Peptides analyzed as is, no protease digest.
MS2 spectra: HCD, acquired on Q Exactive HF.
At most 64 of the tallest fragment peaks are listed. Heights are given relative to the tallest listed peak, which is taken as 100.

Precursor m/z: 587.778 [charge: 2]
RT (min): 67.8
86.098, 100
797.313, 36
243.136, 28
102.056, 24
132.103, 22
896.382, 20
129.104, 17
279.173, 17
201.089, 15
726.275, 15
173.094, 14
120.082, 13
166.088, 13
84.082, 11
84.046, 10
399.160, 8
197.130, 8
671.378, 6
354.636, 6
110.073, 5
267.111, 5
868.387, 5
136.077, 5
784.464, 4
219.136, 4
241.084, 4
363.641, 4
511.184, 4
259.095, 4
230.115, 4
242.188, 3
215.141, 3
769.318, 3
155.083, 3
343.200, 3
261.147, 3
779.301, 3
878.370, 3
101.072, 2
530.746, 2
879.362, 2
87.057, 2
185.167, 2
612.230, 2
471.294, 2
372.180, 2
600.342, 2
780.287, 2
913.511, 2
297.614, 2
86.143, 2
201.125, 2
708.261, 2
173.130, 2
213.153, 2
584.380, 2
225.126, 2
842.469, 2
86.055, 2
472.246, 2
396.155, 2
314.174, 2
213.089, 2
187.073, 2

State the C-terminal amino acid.
Residue: phenylalanine (F).

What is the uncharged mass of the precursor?
The calculation (m/z − 1.00728) × 2 returns 1173.541 Da.

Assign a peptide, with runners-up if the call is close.
1) HEEDTNAVIF, probability 99%

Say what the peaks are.
84.046 imm(E-18) | 86.098 imm(L/I) | 87.057 imm(N) | 102.056 imm(E) | 110.073 imm(H) | 120.082 imm(F) | 166.088 y(1) | 241.084 int(EE-18) | 259.095 int(EE) | 267.111 b(2) | 279.173 y(2) | 297.614 b(5)-18^2 | 354.636 b(6)-18^2 | 363.641 b(6)^2 | 396.155 b(3) | 399.160 b(7)^2 | 511.184 b(4) | 612.230 b(5) | 708.261 b(6)-18 | 726.275 b(6) | 769.318 a(7) | 779.301 b(7)-18 | 780.287 b(7)-17 | 797.313 b(7) | 868.387 a(8) | 878.370 b(8)-18 | 879.362 b(8)-17 | 896.382 b(8)
Likely co-fragmented peptide: AELKTQIEEL, charge 2, m/z 587.33; its peaks: 132.103 y(1) | 201.089 b(2) | 261.147 y(2) | 314.174 b(3) | 671.378 b(6) | 784.464 b(7) | 913.511 b(8)